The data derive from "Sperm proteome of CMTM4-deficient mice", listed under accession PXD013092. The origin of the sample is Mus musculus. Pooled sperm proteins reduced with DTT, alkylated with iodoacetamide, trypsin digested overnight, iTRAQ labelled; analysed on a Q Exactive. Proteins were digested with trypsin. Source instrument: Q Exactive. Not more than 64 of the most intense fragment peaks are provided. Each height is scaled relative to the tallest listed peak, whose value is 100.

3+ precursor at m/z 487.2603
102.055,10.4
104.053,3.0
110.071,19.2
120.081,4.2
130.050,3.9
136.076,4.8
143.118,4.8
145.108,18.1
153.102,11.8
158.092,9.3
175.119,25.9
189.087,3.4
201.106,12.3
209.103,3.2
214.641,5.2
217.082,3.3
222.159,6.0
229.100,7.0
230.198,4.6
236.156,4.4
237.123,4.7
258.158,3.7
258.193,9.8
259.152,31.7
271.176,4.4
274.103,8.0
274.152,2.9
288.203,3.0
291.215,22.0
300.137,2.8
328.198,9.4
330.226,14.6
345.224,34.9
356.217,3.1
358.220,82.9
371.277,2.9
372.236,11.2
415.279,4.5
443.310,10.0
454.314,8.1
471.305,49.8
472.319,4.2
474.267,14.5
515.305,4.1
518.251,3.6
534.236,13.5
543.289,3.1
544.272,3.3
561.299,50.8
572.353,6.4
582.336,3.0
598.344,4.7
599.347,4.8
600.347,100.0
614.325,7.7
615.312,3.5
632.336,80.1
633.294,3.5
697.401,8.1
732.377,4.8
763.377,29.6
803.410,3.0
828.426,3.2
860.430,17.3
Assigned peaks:
- 175.119: y1 +R
- 288.203: y2 +L
- 345.224: y3 +G
- 474.267: y4 +E
- 561.299: y5 +S
- 632.336: y6 +A
- 763.377: y7 +M
- 860.430: y8 +P
- 259.152: b1 +[+144.1021]-N
- 358.220: b2 +V
- 471.305: b3 +I
- 600.347: b4 +E
- 697.401: b5 +P
- 158.092: y1-NH3
- 271.176: y2-NH3
- 328.198: y3-NH3
- 543.289: y5-H2O
- 544.272: y5-NH3
- 614.325: y6-H2O
- 615.312: y6-NH3
- 582.336: b4-H2O
- 330.226: a2
- 443.310: a3
- 572.353: a4
- 189.087: SE-CO internal
- 201.106: PM-CO internal
- 217.082: SE internal
- 229.100: PM internal
- 274.103: SEG internal
- 300.137: PMA internal
- 102.055: immonium E
- 104.053: immonium M
- 145.108: tag ion
Best candidate: [+144.1021]-NVIEPMASEGLR
Confidence in the match: 99%
Modifications: an iTRAQ 4-plex tag on the N-terminus
Chemical formula: C59[13C]3H106N17[15N]O20S
Matched intensity: 78%
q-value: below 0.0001
Neutral mass: 1458.759 Da
Order not fixed by the main ion series: none